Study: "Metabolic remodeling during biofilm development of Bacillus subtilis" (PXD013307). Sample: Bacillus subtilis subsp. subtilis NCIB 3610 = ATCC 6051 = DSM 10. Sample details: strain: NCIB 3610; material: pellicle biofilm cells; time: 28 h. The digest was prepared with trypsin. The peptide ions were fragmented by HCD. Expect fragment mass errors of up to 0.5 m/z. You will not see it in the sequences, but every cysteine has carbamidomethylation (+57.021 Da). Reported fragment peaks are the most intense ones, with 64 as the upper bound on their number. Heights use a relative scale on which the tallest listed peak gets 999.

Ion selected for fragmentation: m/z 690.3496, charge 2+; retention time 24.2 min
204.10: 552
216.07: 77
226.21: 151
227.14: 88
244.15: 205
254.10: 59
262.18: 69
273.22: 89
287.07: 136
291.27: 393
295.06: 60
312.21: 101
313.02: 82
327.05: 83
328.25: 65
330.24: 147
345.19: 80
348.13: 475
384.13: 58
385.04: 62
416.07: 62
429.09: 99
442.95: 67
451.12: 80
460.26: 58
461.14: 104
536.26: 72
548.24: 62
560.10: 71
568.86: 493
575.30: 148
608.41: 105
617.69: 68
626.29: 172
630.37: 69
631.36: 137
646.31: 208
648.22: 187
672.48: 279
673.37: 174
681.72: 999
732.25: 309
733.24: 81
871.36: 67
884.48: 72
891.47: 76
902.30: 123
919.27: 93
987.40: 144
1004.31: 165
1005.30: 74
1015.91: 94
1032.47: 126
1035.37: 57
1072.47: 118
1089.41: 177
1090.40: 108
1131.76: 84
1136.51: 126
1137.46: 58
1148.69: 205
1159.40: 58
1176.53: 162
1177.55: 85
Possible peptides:
* QDTFRPSSLGSGK | 0.99
Elemental formula: C58H94N18O21 | Precursor error: +0.4 ppm | Taxon: Bacillus subtilis
What each peak is: 681.72 parent-H2O++, 204.10 y2, 568.86 y11++, 348.13 y4, 291.27 y3, 732.25 y8, 244.15 b2, 648.22 b5, 1089.41 b10, 626.29 y12++, 1176.53 b11, 631.36 b5-NH3, 1032.47 b9, 1136.51 y11, 902.30 b8-NH3, 1072.47 b10-NH3, 1090.40 b10 iso1, 461.14 y5, 919.27 b8, 1177.55 b11 iso1, 327.05 b3-H2O, 733.24 y8 iso1, 345.19 b3, 216.07 a2, 891.47 a8, 630.37 b5-H2O, 871.36 y9-NH3, 548.24 y6, 460.26 b8++, 1137.46 y11 iso1, 1159.40 b11-NH3, 1035.37 y10